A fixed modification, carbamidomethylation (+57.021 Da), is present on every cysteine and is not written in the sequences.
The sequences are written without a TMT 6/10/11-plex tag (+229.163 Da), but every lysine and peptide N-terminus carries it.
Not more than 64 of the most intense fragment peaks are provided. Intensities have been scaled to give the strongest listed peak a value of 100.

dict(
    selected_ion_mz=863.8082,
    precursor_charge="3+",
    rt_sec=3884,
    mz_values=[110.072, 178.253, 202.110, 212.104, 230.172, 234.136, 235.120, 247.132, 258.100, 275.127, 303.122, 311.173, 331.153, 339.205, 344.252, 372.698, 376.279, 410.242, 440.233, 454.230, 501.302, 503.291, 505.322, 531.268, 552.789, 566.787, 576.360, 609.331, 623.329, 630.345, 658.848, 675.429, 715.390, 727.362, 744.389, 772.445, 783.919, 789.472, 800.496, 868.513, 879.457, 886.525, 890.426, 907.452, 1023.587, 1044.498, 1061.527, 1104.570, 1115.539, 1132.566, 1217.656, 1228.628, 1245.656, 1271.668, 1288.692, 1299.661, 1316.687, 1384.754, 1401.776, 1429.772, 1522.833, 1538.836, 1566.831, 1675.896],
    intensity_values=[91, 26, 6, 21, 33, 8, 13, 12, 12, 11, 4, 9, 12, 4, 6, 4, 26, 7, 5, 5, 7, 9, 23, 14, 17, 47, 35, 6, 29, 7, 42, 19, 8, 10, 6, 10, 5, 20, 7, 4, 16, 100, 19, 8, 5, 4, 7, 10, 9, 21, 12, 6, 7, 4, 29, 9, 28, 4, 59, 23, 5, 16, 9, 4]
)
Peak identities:
376.279	y1
505.322	y2
576.360	y3
675.429	y4
789.472	y5
886.525	y6
1023.587	y7
501.302	b2
630.345	b3
744.389	b4
372.698	b4++
907.452	b5
454.230	b5++
1061.527	b7
531.268	b7++
1132.566	b8
566.787	b8++
1245.656	b9
623.329	b9++
1316.687	b10
658.848	b10++
1429.772	b11
715.390	b11++
1566.831	b12
783.919	b12++
772.445	y5-NH3
868.513	y6-H2O
503.291	y7-H2O++
727.362	b4-NH3
890.426	b5-NH3
1044.498	b7-NH3
1115.539	b8-NH3
1228.628	b9-NH3
1299.661	b10-NH3
879.457	a5
1104.570	a8
1217.656	a9
1288.692	a10
1401.776	a11
1538.836	a12
212.104	int. PN
235.120	int. HP
247.132	int. HH-CO
275.127	int. HH
311.173	int. PNV
339.205	int. PGAI
410.242	int. PGAIA
110.072	H immonium
230.172	cleaved tag
ID: RDQ(+0.98)NYPGAIAIHHPNVAEK (confidence 95%)
Monoisotopic mass: 2588.3865 Da | Matched intensity: 88% | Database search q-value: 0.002

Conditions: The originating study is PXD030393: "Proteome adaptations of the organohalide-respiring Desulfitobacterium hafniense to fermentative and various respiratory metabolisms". The sample under study is from Desulfitobacterium hafniense DCB-2. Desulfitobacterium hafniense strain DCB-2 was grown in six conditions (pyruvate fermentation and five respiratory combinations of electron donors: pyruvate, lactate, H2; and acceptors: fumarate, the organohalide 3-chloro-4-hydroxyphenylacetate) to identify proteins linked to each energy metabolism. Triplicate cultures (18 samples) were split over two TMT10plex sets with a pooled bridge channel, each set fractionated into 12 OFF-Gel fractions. Conditions of this sample: strain: DCB-2; material: cells; extract: OFF-Gel peptide fraction; fraction: 07. Digestion was done with trypsin. Fragment spectra were generated by HCD and measured on Orbitrap Fusion Lumos.